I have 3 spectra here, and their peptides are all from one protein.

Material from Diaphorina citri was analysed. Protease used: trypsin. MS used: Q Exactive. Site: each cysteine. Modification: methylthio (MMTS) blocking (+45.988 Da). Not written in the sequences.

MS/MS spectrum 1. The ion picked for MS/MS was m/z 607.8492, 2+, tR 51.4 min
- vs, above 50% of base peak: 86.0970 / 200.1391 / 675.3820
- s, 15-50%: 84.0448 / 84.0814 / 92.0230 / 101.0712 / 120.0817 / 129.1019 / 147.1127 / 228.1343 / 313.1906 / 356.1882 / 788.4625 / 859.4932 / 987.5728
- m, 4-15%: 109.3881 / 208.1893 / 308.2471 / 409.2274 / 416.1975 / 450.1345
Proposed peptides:
* NLQALPFGNLK, probability 0.99
Assigned peaks:
* 86.0970 = imm L/I
* 675.3820 = y6
* 200.1391 = a2
* 147.1127 = y1
* 101.0712 = imm Q
* 129.1019 = y1-H2O
* 84.0814 = imm K-NH3
* 859.4932 = y8
* 84.0448 = imm Q-NH3
* 228.1343 = b2
* 788.4625 = y7
* 987.5728 = y9
* 120.0817 = imm F
* 356.1882 = b3
* 409.2274 = b4-H2O

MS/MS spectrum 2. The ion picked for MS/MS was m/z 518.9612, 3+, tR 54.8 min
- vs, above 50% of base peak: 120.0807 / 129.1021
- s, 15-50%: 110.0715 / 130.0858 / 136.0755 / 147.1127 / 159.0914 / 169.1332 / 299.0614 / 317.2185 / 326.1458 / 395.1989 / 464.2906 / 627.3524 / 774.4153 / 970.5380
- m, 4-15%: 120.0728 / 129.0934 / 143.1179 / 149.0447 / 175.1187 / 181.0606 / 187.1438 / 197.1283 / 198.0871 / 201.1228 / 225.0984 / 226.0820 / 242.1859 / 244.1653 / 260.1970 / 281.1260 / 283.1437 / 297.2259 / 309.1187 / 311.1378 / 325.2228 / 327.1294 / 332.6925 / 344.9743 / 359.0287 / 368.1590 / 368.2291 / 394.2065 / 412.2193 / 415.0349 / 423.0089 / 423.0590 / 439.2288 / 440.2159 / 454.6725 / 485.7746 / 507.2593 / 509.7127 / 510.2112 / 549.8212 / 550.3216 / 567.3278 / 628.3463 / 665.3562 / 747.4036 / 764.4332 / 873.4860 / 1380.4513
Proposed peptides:
* QNTLKPVFYFGLK, probability 0.99
Assigned peaks:
* 120.0807 = imm F
* 129.1021 = y1-H2O
* 136.0755 = imm Y
* 147.1127 = y1
* 970.5380 = y8
* 774.4153 = y6
* 169.1332 = int. PV-CO
* 627.3524 = y5
* 464.2906 = y4
* 317.2185 = y3
* 130.0858 = y1-NH3
* 326.1458 = b3-H2O
* 368.1590 = int. YFG
* 327.1294 = b3-NH3
* 197.1283 = int. PV
* 485.7746 = y8 2+
* 311.1378 = int. FY
* 225.0984 = b2-H2O
* 283.1437 = int. FY-CO
* 440.2159 = b4-NH3
* 764.4332 = b7-NH3
* 260.1970 = y2
* 226.0820 = b2-NH3
* 439.2288 = b4-H2O
* 665.3562 = b6-NH3
* 325.2228 = int. KPV
* 507.2593 = int. PVFY
* 332.6925 = b6-H2O 2+
* 567.3278 = b5-H2O
* 873.4860 = y7
* 550.3216 = y9 2+ isotope
* 549.8212 = y9 2+
* 242.1859 = y2-H2O

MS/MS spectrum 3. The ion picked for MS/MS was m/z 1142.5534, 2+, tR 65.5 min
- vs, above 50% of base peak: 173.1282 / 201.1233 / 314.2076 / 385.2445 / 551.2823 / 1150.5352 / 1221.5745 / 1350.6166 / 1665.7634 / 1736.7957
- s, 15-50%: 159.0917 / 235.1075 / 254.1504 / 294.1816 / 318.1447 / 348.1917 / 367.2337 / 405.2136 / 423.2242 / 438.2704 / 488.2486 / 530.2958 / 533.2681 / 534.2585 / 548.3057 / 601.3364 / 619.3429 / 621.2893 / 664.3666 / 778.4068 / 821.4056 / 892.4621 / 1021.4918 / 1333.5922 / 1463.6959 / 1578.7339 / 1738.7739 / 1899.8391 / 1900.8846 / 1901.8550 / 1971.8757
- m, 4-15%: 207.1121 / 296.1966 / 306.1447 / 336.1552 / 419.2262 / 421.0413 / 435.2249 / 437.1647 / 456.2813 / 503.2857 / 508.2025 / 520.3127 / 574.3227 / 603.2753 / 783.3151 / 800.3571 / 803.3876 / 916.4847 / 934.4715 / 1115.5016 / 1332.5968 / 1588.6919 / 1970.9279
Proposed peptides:
* TVLAYASDIEAEENNIQEFK, probability 0.99
Assigned peaks:
* 314.2076 = b3
* 201.1233 = b2
* 1665.7634 = y14
* 1221.5745 = y10
* 1350.6166 = y11
* 1736.7957 = y15
* 385.2445 = b4
* 173.1282 = a2
* 551.2823 = y4
* 1150.5352 = y9
* 294.1816 = y2
* 1463.6959 = y12
* 1021.4918 = y8
* 892.4621 = y7
* 530.2958 = b5-H2O
* 1899.8391 = y16
* 601.3364 = b6-H2O
* 367.2337 = b4-H2O
* 1578.7339 = y13
* 235.1075 = int. AY
* 423.2242 = y3
* 664.3666 = y5
* 405.2136 = y3-H2O
* 619.3429 = b6
* 534.2585 = y4-NH3
* 533.2681 = y4-H2O
* 348.1917 = int. LAY
* 821.4056 = b8
* 778.4068 = y6
* 1333.5922 = y11-NH3
* 548.3057 = b5
* 296.1966 = b3-H2O
* 306.1447 = int. AYA
* 803.3876 = b8-H2O
* 520.3127 = a5
* 437.1647 = int. YASD
* 916.4847 = b9-H2O
* 419.2262 = int. LAYA
* 1332.5968 = y11-H2O
* 207.1121 = int. AY-CO

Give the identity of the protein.
Maternal protein exuperantia (LOC103506757, A0A1S4E8I1).

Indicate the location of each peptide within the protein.
NLQALPFGNLK (16-26), TVLAYASDIEAEENNIQEFK (240-259), QNTLKPVFYFGLK (265-277).

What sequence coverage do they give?
11%, that is 44 of 392 residues.